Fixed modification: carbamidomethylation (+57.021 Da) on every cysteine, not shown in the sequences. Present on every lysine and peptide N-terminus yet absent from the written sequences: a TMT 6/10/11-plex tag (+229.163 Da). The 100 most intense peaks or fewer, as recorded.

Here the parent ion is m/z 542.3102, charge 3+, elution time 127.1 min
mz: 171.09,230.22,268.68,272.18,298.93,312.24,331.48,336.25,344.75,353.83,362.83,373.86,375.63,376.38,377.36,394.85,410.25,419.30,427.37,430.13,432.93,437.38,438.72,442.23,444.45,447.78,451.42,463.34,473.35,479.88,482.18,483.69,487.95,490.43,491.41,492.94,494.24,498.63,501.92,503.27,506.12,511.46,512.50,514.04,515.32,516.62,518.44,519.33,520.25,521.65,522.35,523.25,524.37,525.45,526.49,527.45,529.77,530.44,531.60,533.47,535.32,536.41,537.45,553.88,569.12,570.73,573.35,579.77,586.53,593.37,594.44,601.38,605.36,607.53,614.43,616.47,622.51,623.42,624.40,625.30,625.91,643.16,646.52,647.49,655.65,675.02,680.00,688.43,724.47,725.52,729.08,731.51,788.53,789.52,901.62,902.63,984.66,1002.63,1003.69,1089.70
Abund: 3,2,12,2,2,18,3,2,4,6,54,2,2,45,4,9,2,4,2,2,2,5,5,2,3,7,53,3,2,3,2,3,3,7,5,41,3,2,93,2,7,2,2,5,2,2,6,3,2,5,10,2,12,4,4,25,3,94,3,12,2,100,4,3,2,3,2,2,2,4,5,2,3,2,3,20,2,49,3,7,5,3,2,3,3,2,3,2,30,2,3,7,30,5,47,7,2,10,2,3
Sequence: TITWGITSCK (firm)
Modifications: only the fixed ones | Monoisotopic mass: 1623.9060 Da | Bonds covered: 7 of 9 | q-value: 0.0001 | Protein match: Transformation/transcription domain-associated protein (TRRAP, Q9Y4A5) | Location: 559-568 | Taxon: Homo sapiens | Measured neutral mass: 1623.909 Da
Peak assignments:
y2	536.41
b7²⁺	501.92
y4²⁺	362.83
b6²⁺	451.42
y3	623.42
b6	901.62
y1	376.38
b7-H2O²⁺	492.94
y4	724.47
b5	788.53
b3-H2O	527.45
b9-H2O²⁺	616.47
y3²⁺	312.24
y2²⁺	268.68
b7	1002.63
b5²⁺	394.85
b6+i	902.63
b4	731.51
y6²⁺	447.78
b5+i	789.52
y5²⁺	419.30
y2+i	537.45
y1+i	377.36
y3-H2O	605.36
y3+i	624.40
b2	444.45
b8	1089.70
b7+i	1003.69
y4+i	725.52
b7-H2O	984.66

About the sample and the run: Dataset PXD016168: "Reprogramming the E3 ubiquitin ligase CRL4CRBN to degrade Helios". The biological source of the sample is Homo sapiens. Experimental condition: run type: fraction series; strain: Jurkat; material: cells; health: T-cell acute lymphoblastic leukemia cell line; time: 4 hours; tmt channels: vehicle (DMSO) x3, ALV1 1 µM, ALV2 1 µM; fraction: 19. Enzyme used for proteolysis: trypsin. Mass spectrometer Orbitrap Fusion Lumos, fragmentation CID. Fragment m/z values are accurate only to about 0.5.